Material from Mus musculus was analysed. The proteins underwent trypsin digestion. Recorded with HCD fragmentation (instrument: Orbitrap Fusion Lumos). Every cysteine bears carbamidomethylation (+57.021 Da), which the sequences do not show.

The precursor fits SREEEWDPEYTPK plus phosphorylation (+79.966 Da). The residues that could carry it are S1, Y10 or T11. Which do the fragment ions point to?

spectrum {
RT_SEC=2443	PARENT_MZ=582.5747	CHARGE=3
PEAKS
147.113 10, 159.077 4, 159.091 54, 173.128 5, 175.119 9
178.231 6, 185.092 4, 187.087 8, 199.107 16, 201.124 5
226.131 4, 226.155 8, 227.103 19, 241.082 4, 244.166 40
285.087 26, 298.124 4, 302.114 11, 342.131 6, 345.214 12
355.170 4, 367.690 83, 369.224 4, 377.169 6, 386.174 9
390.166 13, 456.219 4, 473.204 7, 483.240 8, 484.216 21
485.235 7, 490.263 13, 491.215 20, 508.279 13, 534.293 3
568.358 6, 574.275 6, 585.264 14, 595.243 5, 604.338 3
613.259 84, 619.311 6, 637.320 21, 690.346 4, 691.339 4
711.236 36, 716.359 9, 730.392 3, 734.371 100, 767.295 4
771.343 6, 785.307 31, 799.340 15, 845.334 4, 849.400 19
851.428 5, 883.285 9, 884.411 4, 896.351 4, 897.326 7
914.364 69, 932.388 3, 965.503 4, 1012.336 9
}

The assignment to S1 agrees with y6^2 at 367.690, b5 at 711.236 and y6 at 734.371, while the assignment to Y10 does not. Checked against y6^2 at 367.690, b5 at 711.236 and y6 at 734.371: S1 fits, no fit for T11. site: S1 | peptide: S[Phospho]REEEWDPEYTPK.

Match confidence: firm, 99%
Fragment annotation: 147.11 [y1] | 159.09 [imm W] | 199.11 [int(TP)] | 226.13 [b2-H3PO4] | 226.16 [y2-H2O] | 227.10 [int(PE)] | 244.17 [y2] | 302.11 [int(WD)] | 342.13 [int(DPE)] | 345.21 [y3] | 355.17 [b3-H3PO4] | 367.69 [y6^2] | 390.17 [int(PEY)] | 484.22 [b4-H3PO4] | 490.26 [y4-H2O] | 491.22 [int(PEYT)] | 508.28 [y4] | 613.26 [b5-H3PO4] | 619.31 [y5-H2O] | 637.32 [y5] | 711.24 [b5] | 716.36 [y6-H2O] | 734.37 [y6] | 799.34 [b6-H3PO4] | 849.40 [y7] | 914.36 [b7-H3PO4] | 1012.34 [b7]